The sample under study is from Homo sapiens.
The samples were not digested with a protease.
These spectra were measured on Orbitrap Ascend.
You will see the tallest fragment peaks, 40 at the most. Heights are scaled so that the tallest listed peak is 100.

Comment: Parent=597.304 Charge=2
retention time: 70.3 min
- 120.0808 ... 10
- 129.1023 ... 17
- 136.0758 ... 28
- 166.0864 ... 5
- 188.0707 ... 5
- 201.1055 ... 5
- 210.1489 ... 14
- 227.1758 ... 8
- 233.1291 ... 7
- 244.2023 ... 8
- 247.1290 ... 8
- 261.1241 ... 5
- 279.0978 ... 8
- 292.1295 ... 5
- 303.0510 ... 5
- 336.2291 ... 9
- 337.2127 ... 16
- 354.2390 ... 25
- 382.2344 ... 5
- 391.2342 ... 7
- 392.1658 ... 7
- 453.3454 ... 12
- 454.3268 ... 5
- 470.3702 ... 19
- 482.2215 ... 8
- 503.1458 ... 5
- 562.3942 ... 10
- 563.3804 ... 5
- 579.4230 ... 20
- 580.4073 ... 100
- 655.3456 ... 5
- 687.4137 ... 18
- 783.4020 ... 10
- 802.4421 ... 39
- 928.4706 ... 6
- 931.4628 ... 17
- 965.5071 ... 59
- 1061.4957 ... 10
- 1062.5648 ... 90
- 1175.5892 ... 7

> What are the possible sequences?
MPYDSNRVVL
Posterior probability: 99%

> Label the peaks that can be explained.
immonium Y 136.08 | a2 201.11 | b3 392.17 | b8++ 482.22 | y6 687.41 | y7 802.44 | y8 965.51 | y9 1062.56

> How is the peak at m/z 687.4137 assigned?
The peak at m/z 687.4137 comes from y6, that is, the last 6 residues (SNRVVL), charge 1+.

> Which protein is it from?
Tyrosine-protein phosphatase non-receptor type 23 (PTPN23, Q9H3S7), residues 1227 to 1236.